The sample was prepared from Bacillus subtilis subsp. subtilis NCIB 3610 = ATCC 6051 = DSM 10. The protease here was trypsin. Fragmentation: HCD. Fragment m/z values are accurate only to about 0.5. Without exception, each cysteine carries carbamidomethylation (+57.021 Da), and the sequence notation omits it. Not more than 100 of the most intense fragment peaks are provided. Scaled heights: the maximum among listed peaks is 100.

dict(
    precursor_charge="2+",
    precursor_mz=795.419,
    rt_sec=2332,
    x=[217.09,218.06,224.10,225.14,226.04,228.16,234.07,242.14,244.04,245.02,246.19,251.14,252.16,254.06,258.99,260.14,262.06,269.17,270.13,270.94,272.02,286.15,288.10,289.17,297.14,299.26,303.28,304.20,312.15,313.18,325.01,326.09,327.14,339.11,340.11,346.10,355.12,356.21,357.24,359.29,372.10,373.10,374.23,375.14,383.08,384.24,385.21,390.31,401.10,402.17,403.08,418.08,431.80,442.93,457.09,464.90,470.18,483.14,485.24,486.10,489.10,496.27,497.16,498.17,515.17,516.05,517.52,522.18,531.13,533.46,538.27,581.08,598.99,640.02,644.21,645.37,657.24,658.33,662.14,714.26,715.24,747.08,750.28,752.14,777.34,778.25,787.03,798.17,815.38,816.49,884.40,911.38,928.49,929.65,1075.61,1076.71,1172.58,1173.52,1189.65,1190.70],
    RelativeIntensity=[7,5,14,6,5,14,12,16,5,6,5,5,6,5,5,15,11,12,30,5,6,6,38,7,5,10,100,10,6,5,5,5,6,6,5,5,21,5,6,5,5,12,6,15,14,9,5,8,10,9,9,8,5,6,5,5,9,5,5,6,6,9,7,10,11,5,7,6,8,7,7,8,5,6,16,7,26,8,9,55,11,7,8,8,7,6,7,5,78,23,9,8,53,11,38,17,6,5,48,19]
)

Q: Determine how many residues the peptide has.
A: Residue count: 15.

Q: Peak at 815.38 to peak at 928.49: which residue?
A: Gap of 113.11 observed, consistent with residue mass 113.08 for leucine or isoleucine (L/I).

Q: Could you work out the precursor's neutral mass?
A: 1588.823 Da, which is the difference m/z − 1.00728 multiplied by 2.

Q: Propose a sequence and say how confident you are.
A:
#1 ESAINFLTGPAADKR (prob. 99%)

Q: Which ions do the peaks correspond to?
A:
- b2, 217.09
- a3, 260.14
- b3-H2O, 270.13
- y2-NH3, 286.15
- b3, 288.10
- y2, 303.28
- a4, 373.10
- b4-H2O, 383.08
- b4, 401.10
- y3, 418.08
- b5-NH3, 498.17
- b5, 515.17
- y10++, 538.27
- b6-H2O, 644.21
- y6, 657.24
- y6 isotope, 658.33
- y7, 714.26
- y7 isotope, 715.24
- y8, 815.38
- y8 isotope, 816.49
- y9, 928.49
- y9 isotope, 929.65
- y10, 1075.61
- y10 isotope, 1076.71
- y11, 1189.65
- y11 isotope, 1190.70

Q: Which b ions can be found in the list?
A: b2, b3, b4 and b5.

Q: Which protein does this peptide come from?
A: Putative formate dehydrogenase YrhE (yrhE, Q795Y4), residues 910 to 924.

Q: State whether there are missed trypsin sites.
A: 1 in total, after K14.

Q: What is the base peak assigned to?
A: The annotation at m/z 303.28 is y2, which stands for the last 2 residues (KR), charge 1+.